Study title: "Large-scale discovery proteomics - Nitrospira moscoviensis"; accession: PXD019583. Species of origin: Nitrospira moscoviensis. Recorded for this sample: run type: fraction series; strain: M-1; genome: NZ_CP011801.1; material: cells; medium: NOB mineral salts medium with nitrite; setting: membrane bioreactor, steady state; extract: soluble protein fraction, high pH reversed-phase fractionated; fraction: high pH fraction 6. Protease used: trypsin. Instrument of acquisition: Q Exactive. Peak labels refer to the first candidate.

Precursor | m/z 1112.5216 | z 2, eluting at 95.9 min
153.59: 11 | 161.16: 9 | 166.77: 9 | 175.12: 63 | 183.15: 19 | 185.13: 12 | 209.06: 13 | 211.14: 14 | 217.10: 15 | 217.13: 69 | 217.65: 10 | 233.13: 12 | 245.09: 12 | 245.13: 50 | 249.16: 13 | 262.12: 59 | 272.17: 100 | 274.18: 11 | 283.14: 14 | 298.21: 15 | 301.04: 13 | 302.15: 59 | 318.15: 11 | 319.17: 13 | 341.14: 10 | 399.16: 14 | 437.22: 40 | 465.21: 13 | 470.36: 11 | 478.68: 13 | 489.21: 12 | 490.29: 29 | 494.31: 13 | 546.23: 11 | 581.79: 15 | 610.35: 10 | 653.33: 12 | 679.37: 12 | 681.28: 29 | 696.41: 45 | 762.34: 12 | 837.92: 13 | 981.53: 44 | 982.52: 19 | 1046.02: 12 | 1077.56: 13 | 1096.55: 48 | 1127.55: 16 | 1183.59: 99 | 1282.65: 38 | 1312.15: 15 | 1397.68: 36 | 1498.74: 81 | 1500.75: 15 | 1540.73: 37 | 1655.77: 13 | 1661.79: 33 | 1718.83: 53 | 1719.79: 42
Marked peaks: 175.12 (y1), 245.09 (b2-NH3), 262.12 (b2), 302.15 (PFG internal), 465.21 (PFGY internal), 489.21 (b4-NH3), 490.29 (y4), 546.23 (b5-NH3), 681.28 (PFGYTD internal), 981.53 (y9), 1096.55 (y10), 1183.59 (y11), 1282.65 (y12), 1397.68 (y13), 1498.74 (y14), 1661.79 (y15), 1718.83 (y16)
Leading candidate: FNPFGYTDVSDSAAYVTTLR
Confidence: 99%
PTMs: none
Chemical formula: C101H146N24O33
Calculated monoisotopic mass: 2223.0484 Da
Precursor error: -8.9 ppm
Explained intensity: 46%
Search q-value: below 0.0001
Protein: Uncharacterized protein (NITMOv2_0502, A0A0K2G7L3)
Measured neutral mass: 2223.029 Da